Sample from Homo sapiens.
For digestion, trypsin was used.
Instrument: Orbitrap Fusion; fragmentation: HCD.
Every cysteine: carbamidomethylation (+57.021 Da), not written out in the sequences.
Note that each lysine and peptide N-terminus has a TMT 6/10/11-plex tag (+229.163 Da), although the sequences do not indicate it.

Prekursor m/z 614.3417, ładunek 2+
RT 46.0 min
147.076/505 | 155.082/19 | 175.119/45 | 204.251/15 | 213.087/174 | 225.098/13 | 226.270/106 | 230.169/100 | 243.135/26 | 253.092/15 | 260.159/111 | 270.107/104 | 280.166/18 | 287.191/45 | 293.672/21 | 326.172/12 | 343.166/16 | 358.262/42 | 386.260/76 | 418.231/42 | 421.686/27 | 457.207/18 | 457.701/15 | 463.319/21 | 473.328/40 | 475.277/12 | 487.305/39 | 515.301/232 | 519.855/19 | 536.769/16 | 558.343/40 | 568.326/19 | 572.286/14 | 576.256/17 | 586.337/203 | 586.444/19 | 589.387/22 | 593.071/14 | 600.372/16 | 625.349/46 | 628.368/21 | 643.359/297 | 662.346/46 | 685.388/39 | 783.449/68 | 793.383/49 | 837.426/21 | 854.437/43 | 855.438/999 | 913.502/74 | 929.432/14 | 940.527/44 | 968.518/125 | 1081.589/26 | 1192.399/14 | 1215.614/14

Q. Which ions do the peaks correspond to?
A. 147.08: y1, 155.08: internal GP, 213.09: internal PD, 230.17: intact tag, 243.14: y2-17, 260.16: y2, 270.11: internal GPD, 287.19: b1, 326.17: internal PDL, 358.26: a2, 386.26: b2, 487.31: a3, 515.30: b3, 558.34: a4, 568.33: b4-18, 586.34: b4, 625.35: b5-18, 643.36: b5, 837.43: b7-18, 855.44: b7, 940.53: a8, 968.52: b8

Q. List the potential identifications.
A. GVEAGPDLLQ 99%

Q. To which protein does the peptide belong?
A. Isoform 3 of Heterogeneous nuclear ribonucleoprotein Q (SYNCRIP, O60506-3), residues 553 to 562 (not unique: other genes encoding it, 1).

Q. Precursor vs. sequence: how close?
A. Theoretical m/z = 614.3428, thus error = -1.7 ppm.